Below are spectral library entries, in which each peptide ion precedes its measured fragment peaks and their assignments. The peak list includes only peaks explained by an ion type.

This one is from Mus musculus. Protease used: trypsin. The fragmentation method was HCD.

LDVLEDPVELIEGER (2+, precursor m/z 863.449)
• [169.133:46] = int PV-CO
• [175.119:112] = y1+
• [185.164:123] = int VL-CO
• [187.107:43] = int DV-CO
• [197.128:49] = int PV
• [201.123:64] = a2+
• [213.159:130] = int VL
• [215.102:62] = int DV
• [215.139:52] = int LE-CO
• [229.118:395] = b2+
• [243.133:145] = int LE
• [245.076:21] = int ED
• [300.191:80] = a3+
• [310.175:24] = b3-H2O+
• [326.170:38] = int PVE
• [328.186:655] = b3+
• [340.150:48] = int LED-H2O
• [342.200:57] = int VLE
• [358.159:155] = int LED
• [361.182:174] = y3+
• [413.275:44] = a4+
• [439.255:43] = int PVEL
• [441.270:58] = b4+
• [457.227:106] = int DVLE
• [490.224:136] = y4+
• [521.279:59] = y9++
• [542.316:21] = a5+
• [570.308:35] = b5+
• [603.309:99] = y5+
• [698.383:23] = y6-H2O+
• [716.391:165] = y6+
• [845.434:136] = y7+
• [944.501:69] = y8+
• [1024.537:21] = y9-NH3+
• [1041.554:999] = y9+
• [1156.582:311] = y10+
• [1267.610:42] = y11-H2O+
• [1285.623:252] = y11+
• [1398.707:97] = y12+
Confidence: 99%